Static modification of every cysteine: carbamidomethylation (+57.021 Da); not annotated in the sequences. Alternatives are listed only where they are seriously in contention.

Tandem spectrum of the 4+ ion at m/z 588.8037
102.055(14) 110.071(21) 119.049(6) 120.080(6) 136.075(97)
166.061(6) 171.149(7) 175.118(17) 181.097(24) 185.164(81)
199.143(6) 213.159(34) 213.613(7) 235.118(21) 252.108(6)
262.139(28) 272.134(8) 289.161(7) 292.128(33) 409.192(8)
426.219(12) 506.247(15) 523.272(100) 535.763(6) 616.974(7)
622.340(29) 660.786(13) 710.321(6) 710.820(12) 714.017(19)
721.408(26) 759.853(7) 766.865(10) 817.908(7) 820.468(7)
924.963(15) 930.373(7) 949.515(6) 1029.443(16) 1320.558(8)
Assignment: LVYQVDDRDGIEEVVVPHNR
Chance of being right: 99%
Formula: C102H162N30O34
Calculated monoisotopic mass: 2351.1870 Da
Cleavages seen: 11 of 19
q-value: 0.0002
Protein match: BMA-LGC-34, isoform a (Bma-lgc-34, A0A1P6C6I1)
Position in protein: 102-121
Identified fragments: immonium E 102.055, immonium H 110.071, immonium Y 136.075, internal-VV-CO 171.149, y1 175.118, a2 185.164, internal-VV 199.143, b2 213.159, y3++ 213.613, internal-PH 235.118, internal-HN 252.108, y4++ 262.139, y2-NH3 272.134, y2 289.161, internal-YQ 292.128, y3-NH3 409.192, y3 426.219, y4-NH3 506.247, y4 523.272, y18++++ 535.763, y16+++ 616.974, y5 622.340, y18+++ 714.017, y6 721.408, b13++ 766.865, y14++ 817.908, y7 820.468, y16++ 924.963, y8 949.515

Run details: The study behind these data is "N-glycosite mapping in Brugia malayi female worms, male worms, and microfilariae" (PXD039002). Species sampled: Brugia malayi. Recorded for this sample: material: whole worms; time: adult male; treatment: PNGase F deglycosylation in 18O water; extract: total tryptic peptides (no enrichment). The digestion used trypsin. The instrument used was Q Exactive.